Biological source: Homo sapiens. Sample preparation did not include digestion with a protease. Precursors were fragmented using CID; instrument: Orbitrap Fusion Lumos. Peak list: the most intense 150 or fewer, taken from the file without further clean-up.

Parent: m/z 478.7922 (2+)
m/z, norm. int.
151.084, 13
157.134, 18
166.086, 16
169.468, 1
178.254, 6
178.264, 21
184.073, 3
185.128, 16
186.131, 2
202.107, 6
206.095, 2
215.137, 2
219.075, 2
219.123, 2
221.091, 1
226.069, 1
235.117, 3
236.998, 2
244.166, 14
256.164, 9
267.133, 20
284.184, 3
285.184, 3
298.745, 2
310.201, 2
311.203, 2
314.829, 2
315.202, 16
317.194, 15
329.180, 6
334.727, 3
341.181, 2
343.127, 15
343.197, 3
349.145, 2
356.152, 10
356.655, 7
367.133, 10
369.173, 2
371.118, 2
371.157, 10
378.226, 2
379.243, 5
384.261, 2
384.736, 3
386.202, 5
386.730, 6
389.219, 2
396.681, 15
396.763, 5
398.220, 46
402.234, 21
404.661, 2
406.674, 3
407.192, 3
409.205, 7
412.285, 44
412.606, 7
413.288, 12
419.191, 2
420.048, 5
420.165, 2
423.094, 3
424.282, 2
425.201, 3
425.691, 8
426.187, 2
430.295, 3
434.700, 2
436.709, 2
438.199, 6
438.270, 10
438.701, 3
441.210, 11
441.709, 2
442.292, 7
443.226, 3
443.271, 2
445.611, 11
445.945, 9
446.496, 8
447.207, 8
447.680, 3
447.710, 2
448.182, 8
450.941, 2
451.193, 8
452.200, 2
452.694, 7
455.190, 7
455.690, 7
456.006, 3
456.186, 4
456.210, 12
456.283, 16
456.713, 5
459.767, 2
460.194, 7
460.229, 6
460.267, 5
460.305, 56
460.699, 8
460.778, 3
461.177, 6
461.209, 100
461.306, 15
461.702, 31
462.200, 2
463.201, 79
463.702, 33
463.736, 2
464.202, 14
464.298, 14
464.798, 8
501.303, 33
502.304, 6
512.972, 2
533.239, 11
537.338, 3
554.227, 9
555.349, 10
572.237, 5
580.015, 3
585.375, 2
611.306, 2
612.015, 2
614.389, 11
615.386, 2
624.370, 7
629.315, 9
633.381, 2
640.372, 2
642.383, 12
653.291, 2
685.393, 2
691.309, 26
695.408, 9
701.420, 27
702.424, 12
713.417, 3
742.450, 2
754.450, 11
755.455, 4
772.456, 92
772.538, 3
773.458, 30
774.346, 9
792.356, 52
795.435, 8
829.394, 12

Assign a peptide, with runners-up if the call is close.
ALASLVSAPK
How sure: 99%

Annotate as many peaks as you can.
244.166: y(2), 315.202: y(3), 402.234: y(4), 501.303: y(5), 614.389: y(6), 701.420: y(7), 772.456: y(8), 386.730: y(8)(2+), 443.271: y(9)(2+), 185.128: b(2), 256.164: b(3), 343.197: b(4), 456.283: b(5), 555.349: b(6), 642.383: b(7), 713.417: b(8), 754.450: y(8)-H2O, 438.270: b(5)-H2O, 537.338: b(6)-H2O, 624.370: b(7)-H2O, 695.408: b(8)-H2O, 157.134: a(2), 186.131: b(2) isotope, 502.304: y(5) isotope, 615.386: y(6) isotope, 702.424: y(7) isotope, 755.455: y(8)-H2O isotope, 773.458: y(8) isotope
Probably mixed in: QSAVM[+15.9949]SATF [z=2] - 166.086: y(1), 267.133: y(2), 386.202: b(4), 425.201: y(4), 533.239: b(5), 572.237: y(5), 691.309: b(7), 792.356: b(8)